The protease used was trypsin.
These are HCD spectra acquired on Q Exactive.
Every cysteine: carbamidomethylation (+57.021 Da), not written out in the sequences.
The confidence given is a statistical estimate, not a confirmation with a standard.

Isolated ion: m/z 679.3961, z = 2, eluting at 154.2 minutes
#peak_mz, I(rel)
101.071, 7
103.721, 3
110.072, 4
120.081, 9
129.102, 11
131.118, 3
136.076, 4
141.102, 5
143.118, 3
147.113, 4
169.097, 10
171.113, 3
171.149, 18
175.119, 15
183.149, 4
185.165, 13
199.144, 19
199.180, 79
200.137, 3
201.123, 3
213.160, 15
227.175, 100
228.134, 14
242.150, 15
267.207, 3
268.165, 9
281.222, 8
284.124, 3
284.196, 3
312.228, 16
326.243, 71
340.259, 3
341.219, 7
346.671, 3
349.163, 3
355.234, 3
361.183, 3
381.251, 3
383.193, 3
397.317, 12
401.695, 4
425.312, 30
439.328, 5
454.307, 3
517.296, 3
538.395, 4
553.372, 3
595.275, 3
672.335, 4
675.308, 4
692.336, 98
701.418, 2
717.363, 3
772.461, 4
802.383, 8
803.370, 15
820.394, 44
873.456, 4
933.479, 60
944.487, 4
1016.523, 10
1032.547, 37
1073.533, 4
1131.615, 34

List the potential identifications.
* LIVVIQPSFGER - 99%

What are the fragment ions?
227.175 is b2 | 692.336 is y6 | 199.180 is a2 | 326.243 is b3 | 933.479 is y8 | 820.394 is y7 | 1032.547 is y9 | 1131.615 is y10 | 425.312 is b4 | 199.144 is internal VV | 171.149 is internal VV-CO | 312.228 is internal IVV | 242.150 is internal IQ | 213.160 is internal IV | 175.119 is y1 | 803.370 is y7-NH3 | 185.165 is internal IV-CO | 397.317 is a4 | 120.081 is F immonium | 802.383 is y7-H2O | 341.219 is internal VIQ | 101.071 is Q immonium | 675.308 is y6-NH3 | 401.695 is y7-H2O(2+) | 538.395 is b5 | 361.183 is y3 | 346.671 is y6(2+)

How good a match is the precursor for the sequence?
Using the theoretical m/z of 679.3955, one obtains an error of +0.8 ppm.

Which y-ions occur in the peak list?
y1, y3, y6, y7, y8, y9 and y10.

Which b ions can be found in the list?
b2, b3, b4 and b5.